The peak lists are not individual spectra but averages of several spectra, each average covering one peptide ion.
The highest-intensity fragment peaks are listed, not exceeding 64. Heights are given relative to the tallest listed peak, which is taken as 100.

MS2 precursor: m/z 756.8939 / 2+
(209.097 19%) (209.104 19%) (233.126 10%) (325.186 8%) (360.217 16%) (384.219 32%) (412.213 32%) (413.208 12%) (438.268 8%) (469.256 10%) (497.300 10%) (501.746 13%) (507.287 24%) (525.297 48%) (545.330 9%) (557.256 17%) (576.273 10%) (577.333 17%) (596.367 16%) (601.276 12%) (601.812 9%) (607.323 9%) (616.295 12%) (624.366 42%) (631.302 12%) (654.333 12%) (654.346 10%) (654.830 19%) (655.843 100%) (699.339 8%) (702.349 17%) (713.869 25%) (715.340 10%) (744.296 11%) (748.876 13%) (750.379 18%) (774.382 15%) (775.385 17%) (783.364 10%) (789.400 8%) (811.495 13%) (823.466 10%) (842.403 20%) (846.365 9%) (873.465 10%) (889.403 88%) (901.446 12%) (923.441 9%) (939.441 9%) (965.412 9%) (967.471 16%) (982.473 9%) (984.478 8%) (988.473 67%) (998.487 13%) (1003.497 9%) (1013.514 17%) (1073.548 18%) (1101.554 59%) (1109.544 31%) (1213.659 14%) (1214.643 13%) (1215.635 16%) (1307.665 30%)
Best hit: SPNLLVDNNWNVK
Probability correct: 99%
Modified residues: none
Calculated mass: 1511.7732 Da
Peaks accounted for: {"325.186": "internal-PNL", "360.217": "y(3)", "384.219": "a(4)", "412.213": "b(4)", "438.268": "internal-PNLL", "497.300": "a(5)", "507.287": "b(5)-H2O", "525.297": "b(5)", "596.367": "a(6)", "624.366": "b(6)", "655.843": "y(11)-H2O++", "774.382": "y(6)", "889.403": "y(7)", "967.471": "b(9)", "988.473": "y(8)", "1101.554": "y(9)", "1214.643": "y(10)", "1215.635": "y(10) iso1"}

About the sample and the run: Sample source (organism): Zea mays. Fragmentation = CID.